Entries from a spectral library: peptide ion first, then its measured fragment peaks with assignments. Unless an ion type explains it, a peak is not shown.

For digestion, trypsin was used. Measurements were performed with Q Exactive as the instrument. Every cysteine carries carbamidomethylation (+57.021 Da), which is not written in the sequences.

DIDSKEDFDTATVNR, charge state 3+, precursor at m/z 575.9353
173.092	7% <internal TA>
175.118	12% <y1>
201.122	100% <a2>
216.134	6% <internal SK>
229.117	15% <b2>
289.161	11% <y2>
388.228	16% <y3>
460.202	7% <internal DSKE>
489.276	42% <y4>
560.313	27% <y5>
661.357	20% <y6>
776.384	8% <y7>
803.338	7% <b7>
923.457	6% <y8>
1038.483	6% <y9>
1167.522	8% <y10>
Probability correct: 0.99

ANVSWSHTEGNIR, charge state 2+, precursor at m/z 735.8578
159.090	28% <W immonium>
175.118	37% <y1>
186.086	100% <b2>
372.186	23% <b4>
826.408	44% <y7>
913.445	87% <y8>
1186.550	73% <y10>
Probability correct: 0.99

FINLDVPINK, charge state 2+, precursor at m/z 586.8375
183.148	8% <internal PI-CO>
197.128	2% <internal VP>
200.138	13% <internal IN-CO>
211.143	7% <internal PI>
228.133	20% <internal IN>
233.164	100% <a2>
243.145	4% <b2-H2O>
244.128	6% <y2-NH3>
261.156	50% <b2>
310.209	2% <internal VPI>
312.155	2% <internal DVP>
325.185	14% <internal PIN>
343.159	13% <internal NLD>
343.197	4% <y6++>
374.239	4% <y3>
375.201	17% <b3>
425.238	2% <internal LDVP>
442.224	4% <internal NLDV>
453.281	5% <y4-H2O>
454.266	8% <y4-NH3>
471.291	99% <y4>
570.359	21% <y5>
685.384	17% <y6>
798.468	10% <y7>
895.486	5% <b8-NH3>
912.511	27% <b8>
Probability correct: 0.99

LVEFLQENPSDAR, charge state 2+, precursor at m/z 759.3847
175.118	40% <y1>
185.164	100% <a2>
201.122	24% <internal VE-CO>
213.158	80% <b2>
229.117	28% <internal VE>
242.148	22% <internal LQ>
246.154	91% <y2>
249.121	14% <internal EF-CO>
258.106	26% <internal QE>
277.116	26% <internal EF>
342.200	51% <b3>
390.201	10% <internal EFL>
489.266	12% <b4>
545.266	67% <y5>
659.304	56% <y6>
788.350	68% <y7>
899.380	29% <y8-NH3>
916.407	94% <y8>
1029.493	51% <y9>
1176.550	65% <y10>
1305.592	42% <y11>
1306.602	51% <y11 13C>
Probability correct: 0.99